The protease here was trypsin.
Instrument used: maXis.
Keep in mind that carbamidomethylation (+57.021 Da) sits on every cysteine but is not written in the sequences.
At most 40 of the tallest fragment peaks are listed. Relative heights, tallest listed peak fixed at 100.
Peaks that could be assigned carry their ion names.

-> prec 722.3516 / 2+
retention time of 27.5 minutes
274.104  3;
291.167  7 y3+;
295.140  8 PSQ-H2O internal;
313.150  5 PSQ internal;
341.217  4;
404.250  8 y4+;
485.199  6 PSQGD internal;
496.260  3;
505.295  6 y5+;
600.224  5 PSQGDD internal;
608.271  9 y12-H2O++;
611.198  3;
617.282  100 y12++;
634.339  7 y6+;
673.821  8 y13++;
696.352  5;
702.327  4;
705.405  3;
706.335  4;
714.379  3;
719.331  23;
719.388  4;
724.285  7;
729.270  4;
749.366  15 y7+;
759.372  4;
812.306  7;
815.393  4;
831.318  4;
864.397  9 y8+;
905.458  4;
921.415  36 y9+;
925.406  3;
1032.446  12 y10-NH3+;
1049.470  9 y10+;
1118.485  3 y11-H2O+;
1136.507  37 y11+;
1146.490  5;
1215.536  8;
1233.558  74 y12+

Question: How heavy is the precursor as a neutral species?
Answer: A neutral mass of 1442.689 Da follows from (m/z − 1.00728) × 2.

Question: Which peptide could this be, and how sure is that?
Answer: PLPSQGDDETIGSK
Confidence: 0.99

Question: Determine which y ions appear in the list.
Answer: y3, y4, y5, y6, y7, y8, y9, y10, y11, y12 and y13.